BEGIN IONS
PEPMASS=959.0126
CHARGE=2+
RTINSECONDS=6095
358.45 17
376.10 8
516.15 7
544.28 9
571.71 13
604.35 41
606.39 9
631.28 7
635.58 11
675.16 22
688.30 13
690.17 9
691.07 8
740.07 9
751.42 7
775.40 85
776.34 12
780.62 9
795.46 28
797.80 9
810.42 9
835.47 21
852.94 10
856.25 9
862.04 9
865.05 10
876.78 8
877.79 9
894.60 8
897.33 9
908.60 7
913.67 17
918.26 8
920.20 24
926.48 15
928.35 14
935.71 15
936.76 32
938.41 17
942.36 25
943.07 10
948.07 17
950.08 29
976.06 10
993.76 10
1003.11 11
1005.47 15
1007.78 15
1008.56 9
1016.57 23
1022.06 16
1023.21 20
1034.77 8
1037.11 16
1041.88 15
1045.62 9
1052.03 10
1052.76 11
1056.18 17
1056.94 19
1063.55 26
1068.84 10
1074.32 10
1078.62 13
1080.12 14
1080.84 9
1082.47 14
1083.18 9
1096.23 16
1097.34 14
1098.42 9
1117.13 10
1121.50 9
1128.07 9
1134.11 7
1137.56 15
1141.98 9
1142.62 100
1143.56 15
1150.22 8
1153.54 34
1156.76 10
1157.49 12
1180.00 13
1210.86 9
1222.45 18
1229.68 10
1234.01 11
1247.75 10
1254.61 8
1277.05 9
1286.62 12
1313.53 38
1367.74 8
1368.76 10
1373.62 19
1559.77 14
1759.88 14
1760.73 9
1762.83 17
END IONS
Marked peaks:
376.10  y1
516.15  a2
544.28  b2
604.35  y3
631.28  b3
688.30  b4
775.40  b5
776.34  b5 M+1
780.62  y12²⁺
835.47  y5
950.08  parent-H2O²⁺
1045.62  y7
1082.47  b8
1142.62  y8
1143.56  y8 M+1
1229.68  y9
1286.62  y10
1313.53  b10
1373.62  y11
1559.77  y12
Candidates: {"[TMT6plex]-QWSGSPPIC[Carbamidomethyl]APMK[TMT6plex]": "99%"}
PTMs: a TMT 6/10/11-plex tag on the N-terminus, carbamidomethylation on C9 and a TMT 6/10/11-plex tag on K13
Monoisotopic mass: 1916.0054 Da
Precursor mass error: +2.7 ppm
Intensity explained: 31%
Bonds covered: 9 of 12
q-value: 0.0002
From protein: Sushi repeat-containing protein SRPX2 (SRPX2, O60687)
Residues: 311-323
Order not shown by the fragments: P7-I8, C9-A10, P11-M12

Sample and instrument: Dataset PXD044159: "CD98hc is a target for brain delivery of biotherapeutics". Taxon: Homo sapiens. The proteins underwent trypsin digestion. Fragmentation by CID; spectra measured on Orbitrap Fusion. Fragment tolerance: 0.5 m/z.